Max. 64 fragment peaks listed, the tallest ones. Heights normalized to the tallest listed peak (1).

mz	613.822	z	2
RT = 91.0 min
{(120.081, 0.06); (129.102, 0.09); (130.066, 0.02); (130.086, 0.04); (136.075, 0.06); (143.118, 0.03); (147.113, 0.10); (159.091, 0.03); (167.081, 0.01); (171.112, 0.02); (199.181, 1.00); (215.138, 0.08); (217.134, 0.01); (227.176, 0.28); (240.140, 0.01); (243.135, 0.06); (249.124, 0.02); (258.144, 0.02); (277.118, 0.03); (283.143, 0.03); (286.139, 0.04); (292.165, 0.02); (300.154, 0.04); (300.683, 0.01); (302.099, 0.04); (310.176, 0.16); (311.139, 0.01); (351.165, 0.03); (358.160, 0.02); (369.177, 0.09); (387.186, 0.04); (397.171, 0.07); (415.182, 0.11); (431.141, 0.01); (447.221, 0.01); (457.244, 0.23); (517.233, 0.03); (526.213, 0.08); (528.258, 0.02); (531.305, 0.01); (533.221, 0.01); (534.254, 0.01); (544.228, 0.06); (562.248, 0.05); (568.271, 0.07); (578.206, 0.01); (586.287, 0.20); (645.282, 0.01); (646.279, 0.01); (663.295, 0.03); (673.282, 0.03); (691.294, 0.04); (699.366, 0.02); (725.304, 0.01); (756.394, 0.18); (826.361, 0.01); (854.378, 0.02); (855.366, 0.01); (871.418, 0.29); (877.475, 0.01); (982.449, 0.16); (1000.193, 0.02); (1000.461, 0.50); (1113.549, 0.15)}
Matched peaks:
* 147.113 = y1
* 310.176 = y2
* 457.244 = y3
* 586.287 = y4
* 699.366 = y5
* 756.394 = y6
* 871.418 = y7
* 1000.461 = y8
* 1113.549 = y9
* 227.176 = b2
* 129.102 = y1-H2O
* 130.086 = y1-NH3
* 292.165 = y2-H2O
* 568.271 = y4-H2O
* 982.449 = y8-H2O
* 199.181 = a2
* 143.118 = int(GI-CO)
* 171.112 = int(GI)
* 215.138 = int(LE-CO)
* 243.135 = int(LE)
* 249.124 = int(EF-CO)
* 277.118 = int(EF)
* 283.143 = int(FY-CO)
* 286.139 = int(DGI)
* 300.154 = int(GIE)
* 302.099 = int(EDG)
* 311.139 = int(FY)
* 358.160 = int(LED)
* 415.182 = int(LEDG)
* 447.221 = int(GIEF)
* 120.081 = imm(F)
* 136.075 = imm(Y)
First choice: LLEDGIEFYK (99%)
Modifications: none | Intensity explained: 83% | Backbone bonds with an ion: 9 of 9 | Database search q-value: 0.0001 | Protein: Pleckstrin (PLEK, P08567) | Protein positions: 28-37 | Protein's organism: Homo sapiens | Stretches of unproven order: none

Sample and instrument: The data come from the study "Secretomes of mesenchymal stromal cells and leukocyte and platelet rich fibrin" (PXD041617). Species of origin: Homo sapiens. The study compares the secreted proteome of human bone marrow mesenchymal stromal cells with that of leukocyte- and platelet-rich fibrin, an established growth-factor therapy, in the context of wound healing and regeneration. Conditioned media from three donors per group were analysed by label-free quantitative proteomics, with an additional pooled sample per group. Conditions of this sample: material: L-PRF conditioned medium; extract: conditioned medium, 3 kDa ultrafiltration. The protein sample was treated with trypsin for digestion. Fragment spectra were generated by HCD and measured on LTQ Orbitrap Elite.